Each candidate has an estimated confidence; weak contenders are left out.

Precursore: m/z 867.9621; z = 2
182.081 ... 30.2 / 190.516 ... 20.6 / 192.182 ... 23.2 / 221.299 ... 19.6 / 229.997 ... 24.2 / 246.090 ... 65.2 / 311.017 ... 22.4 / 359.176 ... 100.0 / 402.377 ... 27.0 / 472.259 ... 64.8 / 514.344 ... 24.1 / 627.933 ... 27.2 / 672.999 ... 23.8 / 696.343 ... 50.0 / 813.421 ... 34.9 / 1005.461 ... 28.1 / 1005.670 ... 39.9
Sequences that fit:
- NMIIVPEMIGSVVGIY (0.85)
- another sequence or form (0.15)
Calculated monoisotopic mass: 1733.9096 Da | Backbone bonds with an ion: 4 of 15 | Organism: Saccharomyces cerevisiae | Observed mass: 1733.910 Da | Order not shown by the fragments: N1-M2, V5-I15
Matched peaks:
182.081,y1
246.090,b2
359.176,b3
472.259,b4

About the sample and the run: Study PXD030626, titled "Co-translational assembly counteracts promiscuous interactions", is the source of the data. Taxon: Saccharomyces cerevisiae. The study asks whether structural motifs in yeast nucleoporins drive co-translational assembly of nuclear pore subcomplexes. Quantitative mass spectrometry of StrepII-tagged Nsp1 pull-downs compared complex composition between Nup57 wild-type and Nup57 mutant strains (alpha-beta domain deletion and CCS1 chimeras with Nup82). Protease used: trypsin. Data were collected on Orbitrap Fusion Lumos. Fragment peaks have been charge-reduced to 1+ wherever their charge could be determined.